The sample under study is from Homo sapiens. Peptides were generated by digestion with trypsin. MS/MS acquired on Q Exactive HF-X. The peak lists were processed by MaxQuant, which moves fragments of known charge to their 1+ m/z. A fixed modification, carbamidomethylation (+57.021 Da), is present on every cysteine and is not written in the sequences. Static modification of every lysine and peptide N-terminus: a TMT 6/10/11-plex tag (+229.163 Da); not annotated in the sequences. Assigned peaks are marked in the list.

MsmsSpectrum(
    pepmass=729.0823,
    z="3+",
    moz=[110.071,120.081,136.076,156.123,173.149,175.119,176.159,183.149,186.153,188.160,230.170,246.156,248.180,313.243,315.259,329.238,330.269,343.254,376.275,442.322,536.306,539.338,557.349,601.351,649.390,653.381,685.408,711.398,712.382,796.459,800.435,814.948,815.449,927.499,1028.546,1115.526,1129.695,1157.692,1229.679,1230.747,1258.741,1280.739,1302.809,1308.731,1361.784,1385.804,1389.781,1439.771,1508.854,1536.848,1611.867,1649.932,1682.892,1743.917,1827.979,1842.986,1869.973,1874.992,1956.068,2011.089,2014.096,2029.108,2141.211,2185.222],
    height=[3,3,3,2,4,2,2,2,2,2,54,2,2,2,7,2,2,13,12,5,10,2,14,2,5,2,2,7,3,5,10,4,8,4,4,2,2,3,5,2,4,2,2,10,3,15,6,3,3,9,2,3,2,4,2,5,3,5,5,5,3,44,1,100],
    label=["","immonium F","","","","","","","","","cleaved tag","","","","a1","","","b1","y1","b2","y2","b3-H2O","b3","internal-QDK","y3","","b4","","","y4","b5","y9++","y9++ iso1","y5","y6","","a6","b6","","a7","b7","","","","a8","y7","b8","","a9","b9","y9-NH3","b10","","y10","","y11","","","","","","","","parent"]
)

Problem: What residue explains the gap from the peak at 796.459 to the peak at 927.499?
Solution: That is a gap of 131.040, so it matches methionine (M) (residue mass 131.040).

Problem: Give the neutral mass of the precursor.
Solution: M = (m/z − 1.00728) × 3 = 2184.225 Da.

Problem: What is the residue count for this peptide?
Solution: 12 amino acid residues.

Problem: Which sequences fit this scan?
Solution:
  LVDQDKTMFICK (99%)

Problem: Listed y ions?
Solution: y1, y2, y3, y4, y5, y6, y7, y9, y10 and y11.